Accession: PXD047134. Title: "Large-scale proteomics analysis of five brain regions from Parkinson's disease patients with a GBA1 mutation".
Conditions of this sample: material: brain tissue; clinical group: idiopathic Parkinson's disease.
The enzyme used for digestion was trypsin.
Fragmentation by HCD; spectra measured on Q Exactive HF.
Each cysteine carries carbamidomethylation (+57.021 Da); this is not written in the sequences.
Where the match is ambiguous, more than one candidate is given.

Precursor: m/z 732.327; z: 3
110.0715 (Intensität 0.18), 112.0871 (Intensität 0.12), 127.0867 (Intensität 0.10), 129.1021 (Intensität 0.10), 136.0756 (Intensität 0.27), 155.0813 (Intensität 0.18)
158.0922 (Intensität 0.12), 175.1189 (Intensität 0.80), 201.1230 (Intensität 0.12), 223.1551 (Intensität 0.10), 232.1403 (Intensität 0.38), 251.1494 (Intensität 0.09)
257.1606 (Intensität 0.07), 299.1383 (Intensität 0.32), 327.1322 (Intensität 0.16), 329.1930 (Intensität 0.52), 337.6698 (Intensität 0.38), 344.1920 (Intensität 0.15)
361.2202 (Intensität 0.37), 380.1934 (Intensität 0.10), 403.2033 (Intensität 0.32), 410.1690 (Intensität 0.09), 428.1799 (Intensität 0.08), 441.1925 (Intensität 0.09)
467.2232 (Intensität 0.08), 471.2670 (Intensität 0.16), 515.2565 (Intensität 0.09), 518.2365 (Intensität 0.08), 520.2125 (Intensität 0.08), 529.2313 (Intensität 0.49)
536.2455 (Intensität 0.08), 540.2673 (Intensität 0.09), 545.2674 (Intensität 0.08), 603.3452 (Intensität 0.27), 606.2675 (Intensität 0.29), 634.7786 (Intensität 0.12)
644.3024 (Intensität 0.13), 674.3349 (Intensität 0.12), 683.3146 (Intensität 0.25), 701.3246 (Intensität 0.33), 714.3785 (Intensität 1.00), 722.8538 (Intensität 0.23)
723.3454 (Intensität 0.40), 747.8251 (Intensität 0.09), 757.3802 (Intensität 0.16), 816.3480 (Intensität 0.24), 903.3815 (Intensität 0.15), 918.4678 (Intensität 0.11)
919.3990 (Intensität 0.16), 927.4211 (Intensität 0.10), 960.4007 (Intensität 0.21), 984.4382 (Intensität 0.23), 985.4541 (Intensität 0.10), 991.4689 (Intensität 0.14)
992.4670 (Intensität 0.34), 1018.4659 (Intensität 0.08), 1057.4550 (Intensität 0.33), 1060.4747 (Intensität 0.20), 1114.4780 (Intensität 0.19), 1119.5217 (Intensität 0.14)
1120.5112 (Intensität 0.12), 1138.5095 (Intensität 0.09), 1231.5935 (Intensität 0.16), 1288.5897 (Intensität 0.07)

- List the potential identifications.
  LEHSSFPEGPGPGSGDEAN[Deamidated]GPR
Estimated probability: 98%

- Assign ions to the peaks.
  {"175.1189": "y(1) +R", "329.1930": "y(3) +GP", "515.2565": "y(5) +AN[Deamidated]", "644.3024": "y(6) +E", "816.3480": "y(8) +GD", "903.3815": "y(9) +S", "960.4007": "y(10) +G", "1057.4550": "y(11) +P", "529.2313": "y(11)^2", "1114.4780": "y(12) +G", "606.2675": "y(13)^2 +P", "634.7786": "y(14)^2 +G", "747.8251": "y(16)^2 +PE", "380.1934": "b(3) +LEH", "467.2232": "b(4) +S", "701.3246": "b(6) +SF", "927.4211": "b(8) +PE", "984.4382": "b(9) +G", "1138.5095": "b(11) +PG", "158.0922": "y(1)-17", "536.2455": "b(5)-18", "683.3146": "b(6)-18", "1120.5112": "b(11)-18", "127.0867": "int(GP-28)", "155.0813": "int(GP)", "110.0715": "immonium H", "112.0871": "immonium R-17"}